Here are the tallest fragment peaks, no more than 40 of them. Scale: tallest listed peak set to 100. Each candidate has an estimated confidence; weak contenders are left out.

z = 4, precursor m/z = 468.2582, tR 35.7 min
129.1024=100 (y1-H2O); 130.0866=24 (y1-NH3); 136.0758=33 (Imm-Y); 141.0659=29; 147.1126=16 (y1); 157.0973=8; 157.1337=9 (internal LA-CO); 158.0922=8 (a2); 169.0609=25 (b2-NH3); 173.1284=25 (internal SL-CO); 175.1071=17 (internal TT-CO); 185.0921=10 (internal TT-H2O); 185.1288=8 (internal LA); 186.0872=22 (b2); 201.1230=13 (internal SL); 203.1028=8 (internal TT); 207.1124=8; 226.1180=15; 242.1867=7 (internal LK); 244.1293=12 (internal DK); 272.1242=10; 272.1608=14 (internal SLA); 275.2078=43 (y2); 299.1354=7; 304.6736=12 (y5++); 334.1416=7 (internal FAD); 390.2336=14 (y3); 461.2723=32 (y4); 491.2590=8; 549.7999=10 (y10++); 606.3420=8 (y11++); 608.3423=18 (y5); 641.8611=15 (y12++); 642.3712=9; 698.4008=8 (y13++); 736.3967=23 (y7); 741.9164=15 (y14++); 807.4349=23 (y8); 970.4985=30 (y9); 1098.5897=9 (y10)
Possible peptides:
1. ANTTSLALKYAGAFADKK (prob. 99%)
Chemical formula: C84H136N22O26 | Monoisotopic mass: 1868.9996 Da | Precursor error: +2.2 ppm | Backbone bonds with an ion: 14 of 17 | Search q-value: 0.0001

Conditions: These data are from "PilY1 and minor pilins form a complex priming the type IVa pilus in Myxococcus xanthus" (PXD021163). The sample analysed here came from Myxococcus xanthus DK 1622. Recorded for this sample: strain: DK1622 derivative. The peptides result from digestion with trypsin. The mass spectrometer used for acquisition was Q Exactive.